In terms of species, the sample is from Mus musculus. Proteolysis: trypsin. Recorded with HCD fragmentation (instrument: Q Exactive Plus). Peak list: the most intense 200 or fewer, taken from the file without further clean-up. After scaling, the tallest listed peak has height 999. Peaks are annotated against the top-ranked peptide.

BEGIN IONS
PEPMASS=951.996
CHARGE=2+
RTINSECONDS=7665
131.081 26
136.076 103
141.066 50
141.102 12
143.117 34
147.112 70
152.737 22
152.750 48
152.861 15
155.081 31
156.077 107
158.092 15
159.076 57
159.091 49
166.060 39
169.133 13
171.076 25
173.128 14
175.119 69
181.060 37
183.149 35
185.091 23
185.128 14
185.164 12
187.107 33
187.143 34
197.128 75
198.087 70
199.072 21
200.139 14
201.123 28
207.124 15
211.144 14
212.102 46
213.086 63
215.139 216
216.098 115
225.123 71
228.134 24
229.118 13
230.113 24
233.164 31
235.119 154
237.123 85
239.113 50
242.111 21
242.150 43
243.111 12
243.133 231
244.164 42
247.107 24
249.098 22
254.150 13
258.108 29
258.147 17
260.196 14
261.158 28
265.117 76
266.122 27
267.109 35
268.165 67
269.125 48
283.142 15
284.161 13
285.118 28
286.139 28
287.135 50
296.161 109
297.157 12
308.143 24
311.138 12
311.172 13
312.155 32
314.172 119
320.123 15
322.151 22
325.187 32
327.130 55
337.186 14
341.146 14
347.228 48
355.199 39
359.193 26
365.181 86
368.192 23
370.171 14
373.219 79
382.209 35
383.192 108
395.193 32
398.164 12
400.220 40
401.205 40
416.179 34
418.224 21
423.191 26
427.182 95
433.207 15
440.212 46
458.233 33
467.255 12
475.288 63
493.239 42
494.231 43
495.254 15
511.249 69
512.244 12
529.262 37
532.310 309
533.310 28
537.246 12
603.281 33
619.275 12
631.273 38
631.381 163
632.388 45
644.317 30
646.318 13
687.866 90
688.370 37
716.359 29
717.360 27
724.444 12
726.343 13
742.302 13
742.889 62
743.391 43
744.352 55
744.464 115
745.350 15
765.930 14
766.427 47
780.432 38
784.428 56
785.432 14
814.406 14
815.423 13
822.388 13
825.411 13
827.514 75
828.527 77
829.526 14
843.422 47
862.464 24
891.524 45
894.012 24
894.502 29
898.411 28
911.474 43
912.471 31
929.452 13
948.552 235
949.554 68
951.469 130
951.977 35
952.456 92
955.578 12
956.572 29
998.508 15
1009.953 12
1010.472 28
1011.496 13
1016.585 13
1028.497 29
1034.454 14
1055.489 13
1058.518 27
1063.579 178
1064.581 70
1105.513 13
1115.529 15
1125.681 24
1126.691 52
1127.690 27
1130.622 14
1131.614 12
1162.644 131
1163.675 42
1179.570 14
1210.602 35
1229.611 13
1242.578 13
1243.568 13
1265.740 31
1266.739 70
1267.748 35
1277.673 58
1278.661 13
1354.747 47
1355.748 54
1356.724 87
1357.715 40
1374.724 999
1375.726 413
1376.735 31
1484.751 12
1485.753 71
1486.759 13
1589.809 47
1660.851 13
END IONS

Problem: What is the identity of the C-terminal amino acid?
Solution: K = lysine.

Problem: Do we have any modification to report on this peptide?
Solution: The answer is no.

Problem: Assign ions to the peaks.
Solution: 131.081 is internal AS-CO | 141.066 is internal AS-H2O | 147.112 is y1+ | 159.076 is internal AS | 173.128 is internal SL-CO | 185.091 is internal PD-CO | 185.128 is internal LA | 198.087 is internal SQ-H2O | 201.123 is internal SL | 213.086 is internal PD | 215.139 is a2+ | 216.098 is internal SQ | 225.123 is b2-H2O+ | 233.164 is internal FL-CO | 243.133 is b2+ | 260.196 is y2+ | 261.158 is internal FL | 269.125 is internal ASQ-H2O | 287.135 is internal ASQ | 296.161 is b3-H2O+ | 312.155 is internal PDV | 314.172 is b3+ | 320.123 is internal DGF | 341.146 is internal QPD | 347.228 is y3+ | 383.192 is b4-H2O+ | 400.220 is internal LASQ | 401.205 is b4+ | 427.182 is internal PDVD | 433.207 is internal DGFL | 440.212 is internal QPDV | 475.288 is y5+ | 511.249 is b5-H2O+ | 529.262 is b5+ | 532.310 is y6+ | 533.310 is y6+ M+1 | 631.273 is internal PDVDGF | 631.381 is y7+ | 632.388 is y7+ M+1 | 687.866 is y14++ | 688.370 is y14++ M+1 | 742.889 is y15-H2O++ | 743.391 is y15-H2O++ M+1 | 744.464 is y8+ | 822.388 is b8-H2O+ | 891.524 is y9+ | 948.552 is y10+ | 949.554 is y10+ M+1 | 1063.579 is y11+ | 1064.581 is y11+ M+1 | 1162.644 is y12+ | 1277.673 is y13+ | 1356.724 is y14-H2O+ | 1374.724 is y14+ | 1375.726 is y14+ M+1 | 1376.735 is y14+ M+2 | 1485.753 is y15-NH3+ | 1486.759 is y15-NH3+ M+1 | 1589.809 is y16+ | 1660.851 is y17+

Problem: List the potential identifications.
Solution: ELASQPDVDGFLVGGASLK
Estimated probability: 99%

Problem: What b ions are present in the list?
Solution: b2, b3, b4 and b5.

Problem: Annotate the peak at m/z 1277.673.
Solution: The annotation at m/z 1277.673 is y13+, which stands for the last 13 residues (DVDGFLVGGASLK), charge 1+.

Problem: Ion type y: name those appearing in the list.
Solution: y1, y2, y3, y5, y6, y7, y8, y9, y10, y11, y12, y13, y14, y16 and y17.

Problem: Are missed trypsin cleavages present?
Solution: No site was missed.